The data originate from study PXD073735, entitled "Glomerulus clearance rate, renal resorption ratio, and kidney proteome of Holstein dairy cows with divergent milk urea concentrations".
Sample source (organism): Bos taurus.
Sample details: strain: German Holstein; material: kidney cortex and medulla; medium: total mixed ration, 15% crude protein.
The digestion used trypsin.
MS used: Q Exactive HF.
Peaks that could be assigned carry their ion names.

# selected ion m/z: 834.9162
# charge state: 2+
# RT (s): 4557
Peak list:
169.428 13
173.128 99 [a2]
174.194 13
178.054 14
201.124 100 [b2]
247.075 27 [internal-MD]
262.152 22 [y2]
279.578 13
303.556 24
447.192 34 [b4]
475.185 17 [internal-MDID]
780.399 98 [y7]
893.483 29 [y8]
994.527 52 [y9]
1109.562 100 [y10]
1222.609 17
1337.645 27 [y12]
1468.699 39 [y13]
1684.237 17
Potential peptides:
1. TVMDIDTLGTFNVSR: 99%
Modifications: none | Formula: C71H117N19O25S | Calculated monoisotopic mass: 1667.8189 Da | Precursor mass error: -0.6 ppm | Cleavages seen: 8 of 14 | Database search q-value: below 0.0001 | Organism: Bos taurus | Observed mass: 1667.818 Da | Order not shown by the fragments: T1-V2, G9-V13, S14-R15